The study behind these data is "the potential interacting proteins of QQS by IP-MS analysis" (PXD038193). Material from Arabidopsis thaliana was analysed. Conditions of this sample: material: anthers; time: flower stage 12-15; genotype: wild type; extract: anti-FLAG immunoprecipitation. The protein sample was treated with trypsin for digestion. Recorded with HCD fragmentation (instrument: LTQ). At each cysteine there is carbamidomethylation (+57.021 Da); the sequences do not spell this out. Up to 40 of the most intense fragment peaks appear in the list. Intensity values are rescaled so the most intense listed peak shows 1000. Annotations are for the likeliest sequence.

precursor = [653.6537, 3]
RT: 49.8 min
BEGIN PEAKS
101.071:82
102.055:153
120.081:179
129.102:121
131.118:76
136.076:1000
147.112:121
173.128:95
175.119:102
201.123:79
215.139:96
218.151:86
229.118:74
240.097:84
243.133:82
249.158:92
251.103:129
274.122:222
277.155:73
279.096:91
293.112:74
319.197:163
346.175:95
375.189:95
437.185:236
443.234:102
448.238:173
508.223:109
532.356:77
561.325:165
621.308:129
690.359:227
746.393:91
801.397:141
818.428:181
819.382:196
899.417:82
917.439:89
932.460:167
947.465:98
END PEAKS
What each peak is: 147.112 = y1; 218.151 = y2; 319.197 = y3; 448.238 = y4; 561.325 = y5; 690.359 = y6; 818.428 = y7; 947.465 = y8; 274.122 = b2; 437.185 = b3; 621.308 = b5; 129.102 = y1-H2O; 201.123 = y2-NH3; 801.397 = y7-NH3; 215.139 = EL-CO internal; 229.118 = LD internal; 243.133 = EL internal; 249.158 = YI-CO internal; 251.103 = DY-CO internal; 277.155 = YI internal; 279.096 = DY internal; 293.112 = YE internal; 508.223 = CYIA internal; 101.071 = imm(Q); 102.055 = imm(E); 136.076 = imm(Y)
Best candidate: LCYIALDYEQELETAK, probability 0.99
Modified residues: only the fixed ones
Backbone bonds with an ion: 11 of 15
Precursor neutral mass: 1957.939 Da